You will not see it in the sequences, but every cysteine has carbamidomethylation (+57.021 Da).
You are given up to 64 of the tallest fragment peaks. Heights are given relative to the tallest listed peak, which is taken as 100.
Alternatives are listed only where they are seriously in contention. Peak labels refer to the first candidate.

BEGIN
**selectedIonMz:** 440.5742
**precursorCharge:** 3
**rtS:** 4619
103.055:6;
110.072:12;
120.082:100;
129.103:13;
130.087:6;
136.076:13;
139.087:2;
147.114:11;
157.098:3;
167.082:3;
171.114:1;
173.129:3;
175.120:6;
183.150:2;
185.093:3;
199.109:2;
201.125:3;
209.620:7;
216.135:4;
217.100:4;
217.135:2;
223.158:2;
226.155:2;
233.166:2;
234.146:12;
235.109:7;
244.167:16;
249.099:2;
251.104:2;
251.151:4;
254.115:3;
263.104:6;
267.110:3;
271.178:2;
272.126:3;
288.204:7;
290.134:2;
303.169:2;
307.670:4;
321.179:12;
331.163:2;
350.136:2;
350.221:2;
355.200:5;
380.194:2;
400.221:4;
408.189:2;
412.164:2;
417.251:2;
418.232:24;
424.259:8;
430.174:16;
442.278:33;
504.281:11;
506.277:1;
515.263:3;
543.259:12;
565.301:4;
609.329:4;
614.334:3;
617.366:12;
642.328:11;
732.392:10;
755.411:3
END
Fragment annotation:
m/z 110.072: Imm-H
m/z 120.082: Imm-F
m/z 129.103: y1-H2O
m/z 130.087: y1-NH3
m/z 136.076: Imm-Y
m/z 147.114: y1
m/z 157.098: int(PS-CO)
m/z 167.082: int(PS-H2O)
m/z 185.093: int(PS)
m/z 209.620: y4 2+
m/z 216.135: y2-H2O
m/z 223.158: int(HL-CO)
m/z 234.146: y2
m/z 249.099: int(EH-H2O)
m/z 251.151: int(HL)
m/z 254.115: int(PSS-H2O)
m/z 267.110: int(EH)
m/z 272.126: int(PSS)
m/z 303.169: y3-H2O
m/z 321.179: y3
m/z 350.221: int(HLV)
m/z 380.194: int(EHL)
m/z 400.221: y4-H2O
m/z 412.164: b3-H2O
m/z 418.232: y4
m/z 430.174: b3
m/z 515.263: a4
m/z 543.259: b4
m/z 565.301: y5
m/z 614.334: a5
m/z 642.328: b5
m/z 755.411: b6
Ranking:
1. YEHLVLFPSSK [confident]
Mods: none; Molecular formula: C63H94N14O17; Theoretical neutral mass: 1318.6921 Da; Protein: Dolichyl-diphosphooligosaccharide--protein glycosyltransferase subunit WBP1 (WBP1, A0A1D8PF22); Protein positions: 81-91; Precursor neutral mass: 1318.701 Da; Residues whose order the peaks leave open: Y1-H3

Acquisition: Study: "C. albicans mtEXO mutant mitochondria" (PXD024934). Sampled organism(s): Candida albicans. The sample: material: isolated mitochondria; extract: FASP trypsin digest. Proteolytic enzyme: trypsin. Instrument used: LTQ Orbitrap Elite. Fragmentation used: HCD.